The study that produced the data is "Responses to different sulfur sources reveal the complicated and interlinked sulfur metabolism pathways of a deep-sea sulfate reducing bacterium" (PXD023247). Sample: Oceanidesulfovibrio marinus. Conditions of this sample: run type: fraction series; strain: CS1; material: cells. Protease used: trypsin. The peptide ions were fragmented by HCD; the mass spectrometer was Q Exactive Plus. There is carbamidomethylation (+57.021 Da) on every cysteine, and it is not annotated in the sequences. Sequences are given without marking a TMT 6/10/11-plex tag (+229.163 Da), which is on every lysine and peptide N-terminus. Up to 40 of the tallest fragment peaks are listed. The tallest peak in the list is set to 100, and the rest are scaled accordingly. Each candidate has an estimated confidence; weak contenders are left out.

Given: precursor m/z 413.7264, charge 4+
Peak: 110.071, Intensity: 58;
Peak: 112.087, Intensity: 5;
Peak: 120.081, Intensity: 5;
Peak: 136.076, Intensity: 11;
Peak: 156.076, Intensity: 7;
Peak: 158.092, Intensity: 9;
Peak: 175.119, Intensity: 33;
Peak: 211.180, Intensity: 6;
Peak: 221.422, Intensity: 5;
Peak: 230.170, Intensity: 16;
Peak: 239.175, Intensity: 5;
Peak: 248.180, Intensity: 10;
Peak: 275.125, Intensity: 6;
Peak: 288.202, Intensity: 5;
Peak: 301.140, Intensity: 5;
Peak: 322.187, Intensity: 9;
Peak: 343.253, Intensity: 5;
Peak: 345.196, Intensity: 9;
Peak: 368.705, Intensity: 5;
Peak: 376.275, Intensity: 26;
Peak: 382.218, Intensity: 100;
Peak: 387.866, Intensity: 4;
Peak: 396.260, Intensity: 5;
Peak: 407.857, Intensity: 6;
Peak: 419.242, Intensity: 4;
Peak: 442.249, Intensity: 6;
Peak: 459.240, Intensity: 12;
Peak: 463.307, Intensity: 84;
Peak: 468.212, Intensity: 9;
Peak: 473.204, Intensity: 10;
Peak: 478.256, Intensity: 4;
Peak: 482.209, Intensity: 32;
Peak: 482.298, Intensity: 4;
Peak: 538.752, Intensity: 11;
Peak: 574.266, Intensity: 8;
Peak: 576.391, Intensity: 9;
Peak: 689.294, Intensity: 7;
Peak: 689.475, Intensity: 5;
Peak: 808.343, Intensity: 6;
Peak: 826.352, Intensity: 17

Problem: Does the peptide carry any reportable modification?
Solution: Yes, as follows: deamidation on N4.

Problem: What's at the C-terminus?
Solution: It is lysine (K).

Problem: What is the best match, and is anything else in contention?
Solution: DNDN[Deamidated]HHLISK
How sure: 0.99
Also possible: -

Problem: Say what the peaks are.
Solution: 110.071 imm. H; 230.170 intact tag; 275.125 internal HH; 345.196 b1; 376.275 y1; 459.240 b2; 463.307 y2; 473.204 b6-H2O++; 482.209 b6++; 482.298 y6++; 538.752 b7++; 574.266 b3; 576.391 y3; 689.294 b4; 689.475 y4; 808.343 b5-H2O; 826.352 b5

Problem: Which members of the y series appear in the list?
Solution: y1, y2, y3, y4 and y6.

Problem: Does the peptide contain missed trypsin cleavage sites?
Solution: It has none.

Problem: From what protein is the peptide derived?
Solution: Deoxyguanosinetriphosphate triphosphohydrolase (E8L03_12505, A0ABX6NGE6), residues 143 to 152.